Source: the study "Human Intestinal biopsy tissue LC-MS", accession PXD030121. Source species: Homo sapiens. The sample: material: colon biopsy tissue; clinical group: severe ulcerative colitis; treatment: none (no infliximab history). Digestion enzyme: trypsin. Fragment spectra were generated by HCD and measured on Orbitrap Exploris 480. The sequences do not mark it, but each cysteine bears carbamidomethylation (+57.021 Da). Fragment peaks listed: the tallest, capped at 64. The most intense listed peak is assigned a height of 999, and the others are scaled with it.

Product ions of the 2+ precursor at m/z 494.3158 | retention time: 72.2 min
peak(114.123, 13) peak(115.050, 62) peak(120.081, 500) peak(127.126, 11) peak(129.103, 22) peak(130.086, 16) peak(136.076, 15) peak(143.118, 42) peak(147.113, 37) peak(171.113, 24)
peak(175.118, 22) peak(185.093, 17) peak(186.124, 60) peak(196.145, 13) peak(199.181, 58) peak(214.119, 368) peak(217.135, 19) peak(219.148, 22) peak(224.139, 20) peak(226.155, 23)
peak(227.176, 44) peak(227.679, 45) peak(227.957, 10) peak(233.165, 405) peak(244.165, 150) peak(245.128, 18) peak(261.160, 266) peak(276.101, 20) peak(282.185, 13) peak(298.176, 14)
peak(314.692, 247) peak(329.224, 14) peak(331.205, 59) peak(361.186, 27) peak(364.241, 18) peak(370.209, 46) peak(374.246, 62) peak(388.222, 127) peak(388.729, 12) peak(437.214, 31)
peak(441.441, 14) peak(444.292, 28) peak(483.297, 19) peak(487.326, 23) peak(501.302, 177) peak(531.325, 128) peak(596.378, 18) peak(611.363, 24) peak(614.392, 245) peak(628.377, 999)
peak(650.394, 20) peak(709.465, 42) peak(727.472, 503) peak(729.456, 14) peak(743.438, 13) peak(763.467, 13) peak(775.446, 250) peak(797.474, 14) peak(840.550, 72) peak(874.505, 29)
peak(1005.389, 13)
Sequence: FLILLGSPK [0.99]
Mods: none
Explained intensity: 52%
Cleavages seen: 7 of 8
Precursor neutral mass: 986.617 Da
Labelled peaks: y(7) at 727.472 | immonium F at 120.081 | a(2) at 233.165 | b(2) at 261.160 | y(6) at 614.392 | y(5) at 501.302 | y(2) at 244.165 | y(4) at 388.222 | y(8) at 840.550 | b(3) at 374.246 | int LI-CO at 199.181 | y(4)-H2O at 370.209 | int LI at 227.176 | int LG-CO at 143.118 | y(7)-H2O at 709.465 | y(1) at 147.113 | int LG at 171.113 | y(2)-H2O at 226.155 | b(4) at 487.326 | y(1)-H2O at 129.103 | y(5)-H2O at 483.297 | y(6)-H2O at 596.378 | y(7) 2+ at 364.241 | int SP at 185.093 | y(1)-NH3 at 130.086